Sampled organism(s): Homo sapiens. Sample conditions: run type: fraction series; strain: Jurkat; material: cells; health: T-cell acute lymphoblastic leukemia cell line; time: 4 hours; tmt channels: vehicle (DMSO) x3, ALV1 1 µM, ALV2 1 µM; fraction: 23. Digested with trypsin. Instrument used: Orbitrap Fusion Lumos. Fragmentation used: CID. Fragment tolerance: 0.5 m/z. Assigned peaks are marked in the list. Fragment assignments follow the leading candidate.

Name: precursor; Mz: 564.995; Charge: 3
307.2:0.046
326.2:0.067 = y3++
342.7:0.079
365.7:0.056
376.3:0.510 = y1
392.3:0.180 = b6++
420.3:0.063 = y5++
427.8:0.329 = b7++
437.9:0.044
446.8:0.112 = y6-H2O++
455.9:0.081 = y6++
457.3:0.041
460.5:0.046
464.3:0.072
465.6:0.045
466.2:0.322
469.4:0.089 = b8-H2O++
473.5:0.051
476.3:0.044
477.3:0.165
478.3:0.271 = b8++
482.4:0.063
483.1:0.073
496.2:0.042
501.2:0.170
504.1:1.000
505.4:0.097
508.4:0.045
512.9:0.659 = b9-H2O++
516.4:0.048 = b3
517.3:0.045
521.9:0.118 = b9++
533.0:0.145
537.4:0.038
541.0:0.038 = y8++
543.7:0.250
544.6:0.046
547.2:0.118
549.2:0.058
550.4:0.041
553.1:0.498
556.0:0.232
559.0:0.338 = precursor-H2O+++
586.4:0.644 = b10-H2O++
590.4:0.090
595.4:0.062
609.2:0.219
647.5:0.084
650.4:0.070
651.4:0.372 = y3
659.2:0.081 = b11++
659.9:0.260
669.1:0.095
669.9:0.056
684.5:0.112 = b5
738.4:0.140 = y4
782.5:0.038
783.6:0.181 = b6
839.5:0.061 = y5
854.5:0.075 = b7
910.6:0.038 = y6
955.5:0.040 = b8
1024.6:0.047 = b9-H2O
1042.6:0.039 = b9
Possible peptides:
  [+229.1629]-ASQPAVATSFQK[+229.1629] (0.99)
PTMs: a TMT 6/10/11-plex tag on the N-terminus and a TMT 6/10/11-plex tag on K12
Chemical formula: C70[13C]8H127N17[15N]2O22
Backbone bonds with an ion: 8 of 11
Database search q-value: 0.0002
Protein: Transcriptional activator Myb (MYB, P10242)
Protein's organism: Homo sapiens
Residues whose order the peaks leave open: A1-Q3, F10-Q11